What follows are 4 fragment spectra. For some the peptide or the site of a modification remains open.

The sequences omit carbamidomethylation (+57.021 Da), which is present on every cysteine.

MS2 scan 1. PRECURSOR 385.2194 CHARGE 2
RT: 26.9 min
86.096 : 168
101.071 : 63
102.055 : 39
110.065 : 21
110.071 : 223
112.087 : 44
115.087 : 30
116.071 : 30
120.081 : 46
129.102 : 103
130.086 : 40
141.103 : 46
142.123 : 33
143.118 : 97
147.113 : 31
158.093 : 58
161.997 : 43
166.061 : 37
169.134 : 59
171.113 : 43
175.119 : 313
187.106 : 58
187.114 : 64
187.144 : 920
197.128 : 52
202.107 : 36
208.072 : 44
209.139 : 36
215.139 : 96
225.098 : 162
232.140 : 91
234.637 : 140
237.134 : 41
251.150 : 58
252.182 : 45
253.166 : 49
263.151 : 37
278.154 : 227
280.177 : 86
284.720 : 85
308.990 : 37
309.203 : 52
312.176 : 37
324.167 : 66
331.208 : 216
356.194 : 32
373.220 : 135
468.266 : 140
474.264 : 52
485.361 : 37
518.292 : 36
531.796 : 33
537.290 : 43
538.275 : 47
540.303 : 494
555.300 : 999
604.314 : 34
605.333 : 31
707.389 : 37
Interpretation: TISHVGR
Probability correct: 98%
Other contenders: none in contention
PTMs: none | Backbone bonds with an ion: 5 of 6 | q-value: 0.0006 | Cleavage: one end was not made by the enzyme | Order taken from the database: T1-I2
Assigned peaks:
175.119 → y1
232.140 → y2
331.208 → y3
468.266 → y4
234.637 → y4++
555.300 → y5
278.154 → y5++
215.139 → b2
158.093 → y1-NH3
537.290 → y5-H2O
538.275 → y5-NH3
197.128 → b2-H2O
187.144 → a2
209.139 → HV-CO internal
225.098 → SH internal
237.134 → HV internal
324.167 → SHV internal
86.096 → imm. L/I
110.071 → imm. H
112.087 → imm. R-NH3

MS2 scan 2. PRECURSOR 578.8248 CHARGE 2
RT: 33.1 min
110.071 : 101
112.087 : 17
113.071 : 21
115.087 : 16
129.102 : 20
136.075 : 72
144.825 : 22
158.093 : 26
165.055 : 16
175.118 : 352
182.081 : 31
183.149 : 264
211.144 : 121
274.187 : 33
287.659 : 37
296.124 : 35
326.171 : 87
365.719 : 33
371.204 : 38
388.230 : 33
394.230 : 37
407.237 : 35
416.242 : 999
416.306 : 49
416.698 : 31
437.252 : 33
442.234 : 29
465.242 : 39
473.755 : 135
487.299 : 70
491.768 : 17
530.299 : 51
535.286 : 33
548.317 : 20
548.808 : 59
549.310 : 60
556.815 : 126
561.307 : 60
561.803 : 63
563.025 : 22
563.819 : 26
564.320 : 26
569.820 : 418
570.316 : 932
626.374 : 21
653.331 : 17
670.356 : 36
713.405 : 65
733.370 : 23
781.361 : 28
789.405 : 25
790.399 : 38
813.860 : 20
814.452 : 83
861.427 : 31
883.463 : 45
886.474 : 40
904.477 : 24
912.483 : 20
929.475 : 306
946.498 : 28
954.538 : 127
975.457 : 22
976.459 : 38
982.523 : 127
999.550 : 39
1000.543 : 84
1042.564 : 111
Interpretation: PLDTSRVNVR
Probability correct: 99%
Other contenders: none in contention
PTMs: none | Backbone bonds with an ion: 8 of 9 | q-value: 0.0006 | Cleavage: one end was not made by the enzyme | Order taken from the database: S5-R6
Assigned peaks:
175.118 → y1
274.187 → y2
388.230 → y3
487.299 → y4
365.719 → y6++
416.242 → y7++
946.498 → y8
473.755 → y8++
530.299 → y9++
211.144 → b2
326.171 → b3
670.356 → b6
883.463 → b8
442.234 → b8++
982.523 → b9
491.768 → b9++
158.093 → y1-NH3
371.204 → y3-NH3
626.374 → y5-NH3
713.405 → y6-NH3
814.452 → y7-NH3
407.237 → y7-H2O++
929.475 → y8-NH3
465.242 → y8-NH3++
1042.564 → y9-NH3
653.331 → b6-NH3
183.149 → a2
954.538 → a9
569.820 → p-H2O++
570.316 → p-NH3++
112.087 → imm. R-NH3

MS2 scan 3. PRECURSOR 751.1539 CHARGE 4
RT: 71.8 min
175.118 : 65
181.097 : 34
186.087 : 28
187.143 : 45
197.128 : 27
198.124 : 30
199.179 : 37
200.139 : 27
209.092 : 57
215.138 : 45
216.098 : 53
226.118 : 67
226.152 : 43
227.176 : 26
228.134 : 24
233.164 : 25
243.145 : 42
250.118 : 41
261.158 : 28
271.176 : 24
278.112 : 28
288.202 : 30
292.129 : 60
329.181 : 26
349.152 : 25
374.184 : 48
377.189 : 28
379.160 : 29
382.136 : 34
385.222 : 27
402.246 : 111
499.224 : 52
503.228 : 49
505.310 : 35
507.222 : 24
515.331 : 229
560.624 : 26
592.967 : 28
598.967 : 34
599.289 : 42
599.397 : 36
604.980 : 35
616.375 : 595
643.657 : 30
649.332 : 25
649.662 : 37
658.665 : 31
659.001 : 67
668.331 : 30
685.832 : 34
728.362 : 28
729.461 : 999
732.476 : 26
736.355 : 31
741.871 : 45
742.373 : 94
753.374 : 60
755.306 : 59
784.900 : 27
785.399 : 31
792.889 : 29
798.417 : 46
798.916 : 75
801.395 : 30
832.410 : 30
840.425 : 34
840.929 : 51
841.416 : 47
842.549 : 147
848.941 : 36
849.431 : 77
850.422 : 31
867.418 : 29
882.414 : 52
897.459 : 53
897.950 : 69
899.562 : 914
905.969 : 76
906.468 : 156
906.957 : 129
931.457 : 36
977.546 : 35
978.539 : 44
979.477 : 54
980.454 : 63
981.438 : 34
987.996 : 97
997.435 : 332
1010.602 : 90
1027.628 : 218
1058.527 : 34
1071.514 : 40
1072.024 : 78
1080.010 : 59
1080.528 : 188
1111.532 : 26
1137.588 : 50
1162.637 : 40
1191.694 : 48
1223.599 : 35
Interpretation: NKMEIHEDPKFLITNYQGILTLNIR selected as M+1
Probability correct: 45%
Other contenders: NKMEIHEDPKFLITN[Deamidated]YQGILTLNIR, 35%; other, 20%
Assigned peaks under the best match:
175.118 → y1
288.202 → y2
402.246 → y3
515.331 → y4
616.375 → y5
729.461 → y6
842.549 → y7
899.562 → y8
1027.628 → y9
243.145 → b2
374.184 → b3
503.228 → b4
753.374 → b6
377.189 → b6++
882.414 → b7
997.435 → b8
499.224 → b8++
741.871 → b12++
798.417 → b13++
848.941 → b14++
905.969 → b15++
658.665 → b16+++
271.176 → y2-NH3
385.222 → y3-NH3
1010.602 → y9-NH3
505.310 → y9-H2O++
226.118 → b2-NH3
599.289 → b5-NH3
736.355 → b6-NH3
840.425 → b14-NH3++
897.459 → b15-NH3++
1071.514 → b18-NH3++
186.087 → QG internal
187.143 → IT-CO internal
197.128 → IT-H2O internal
199.179 → LI-CO internal
200.139 → LN-CO internal
215.138 → IT internal
216.098 → TN internal
227.176 → LI internal
228.134 → LN internal
233.164 → FL-CO internal
250.118 → NY-CO internal
261.158 → FL internal
278.112 → NY internal
292.129 → YQ internal
329.181 → ITN internal
349.152 → YQG internal
379.160 → TNY internal
382.136 → HED internal
507.222 → TNYQ internal
659.001 → b16+++ M+1
742.373 → b12++ M+1
798.916 → b13++ M+1
840.929 → b14-NH3++ M+1
906.468 → b15++ M+1
1072.024 → b18-NH3++ M+1

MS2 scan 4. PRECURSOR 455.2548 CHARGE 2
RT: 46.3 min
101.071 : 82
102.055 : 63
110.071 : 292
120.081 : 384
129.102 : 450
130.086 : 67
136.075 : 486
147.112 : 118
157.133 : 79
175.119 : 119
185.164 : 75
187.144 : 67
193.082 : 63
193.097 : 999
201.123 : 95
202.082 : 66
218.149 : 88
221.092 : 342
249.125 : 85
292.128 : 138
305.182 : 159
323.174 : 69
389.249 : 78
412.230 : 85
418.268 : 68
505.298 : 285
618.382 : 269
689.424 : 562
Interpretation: GYALSLSAK
Probability correct: 99%
Other contenders: none in contention
PTMs: none | Backbone bonds with an ion: 7 of 8 | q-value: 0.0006 | Cleavage: one end was not made by the enzyme | Order taken from the database: G1-Y2
Assigned peaks:
147.112 → y1
218.149 → y2
305.182 → y3
418.268 → y4
505.298 → y5
618.382 → y6
689.424 → y7
221.092 → b2
292.128 → b3
129.102 → y1-H2O
130.086 → y1-NH3
201.123 → y2-NH3
193.097 → a2
136.075 → imm. Y

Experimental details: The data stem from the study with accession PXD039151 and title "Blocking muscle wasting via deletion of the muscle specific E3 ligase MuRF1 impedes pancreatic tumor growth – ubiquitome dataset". Biological source: Mus musculus. Peptides were generated by digestion with trypsin. How were the spectra acquired? On Orbitrap Fusion Lumos, using HCD.